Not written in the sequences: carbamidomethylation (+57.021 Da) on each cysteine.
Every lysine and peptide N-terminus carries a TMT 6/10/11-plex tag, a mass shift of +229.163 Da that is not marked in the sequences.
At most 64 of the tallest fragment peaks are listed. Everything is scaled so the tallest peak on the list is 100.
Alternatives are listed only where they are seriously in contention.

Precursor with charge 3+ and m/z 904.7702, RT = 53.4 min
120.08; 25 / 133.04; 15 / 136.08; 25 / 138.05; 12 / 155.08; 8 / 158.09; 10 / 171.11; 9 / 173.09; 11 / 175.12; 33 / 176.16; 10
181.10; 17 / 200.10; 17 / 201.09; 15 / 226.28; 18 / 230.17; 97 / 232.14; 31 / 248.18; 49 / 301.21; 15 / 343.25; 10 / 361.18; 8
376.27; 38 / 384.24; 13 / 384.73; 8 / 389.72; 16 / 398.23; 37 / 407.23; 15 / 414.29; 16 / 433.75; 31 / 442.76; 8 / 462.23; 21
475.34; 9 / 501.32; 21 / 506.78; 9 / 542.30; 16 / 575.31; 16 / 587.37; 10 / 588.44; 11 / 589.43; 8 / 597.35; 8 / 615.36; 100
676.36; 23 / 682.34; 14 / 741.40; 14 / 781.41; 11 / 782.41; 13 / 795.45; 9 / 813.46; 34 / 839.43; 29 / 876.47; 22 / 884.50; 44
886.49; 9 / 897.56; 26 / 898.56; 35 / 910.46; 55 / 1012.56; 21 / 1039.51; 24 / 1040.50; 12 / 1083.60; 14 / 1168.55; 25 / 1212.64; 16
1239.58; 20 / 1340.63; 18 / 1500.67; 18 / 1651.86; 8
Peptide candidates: {"ALSNPTAQAECTAEEAYTLTEGR": 0.99}
Modifications: only the fixed ones
Molecular formula: C110[13C]4H183N30[15N]O43S
Calculated mass: 2711.2911 Da
Precursor error: -0.9 ppm
Intensity explained: 62%
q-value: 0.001
Observed mass: 2711.289 Da
Order not shown by the fragments: P5-T6
Interpreted peaks: immonium C(cam) (133.04), immonium Y (136.08), int TA-H2O (155.08), y1-NH3 (158.09), int TA (173.09), y1 (175.12), y3++ (181.10), int AQ (200.10), int AE (201.09), intact tag (230.17), y2 (232.14), b1 (301.21), y3 (361.18), b2 (414.29), y4 (462.23), b3 (501.32), y5 (575.31), a4 (587.37), b4-H2O (597.35), b4 (615.36), y6 (676.36), b6-H2O (795.45), b6 (813.46), y7 (839.43), b7 (884.50), y8 (910.46), b8 (1012.56), y9 (1039.51), b9 (1083.60), y10 (1168.55), b10 (1212.64), y11 (1239.58), y12 (1340.63), y13 (1500.67)

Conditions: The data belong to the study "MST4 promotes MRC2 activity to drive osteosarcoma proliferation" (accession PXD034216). Species of origin: Homo sapiens. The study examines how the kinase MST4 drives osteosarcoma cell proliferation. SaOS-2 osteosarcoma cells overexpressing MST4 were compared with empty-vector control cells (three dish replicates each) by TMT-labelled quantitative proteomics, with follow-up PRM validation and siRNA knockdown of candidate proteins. Recorded for this sample: strain: SaOS-2; material: osteosarcoma cells; tmt mix: MST4 overexpression and empty vector control, three replicates each. The proteins had been digested by trypsin. Fragmentation was carried out by HCD, with Orbitrap Fusion as the instrument.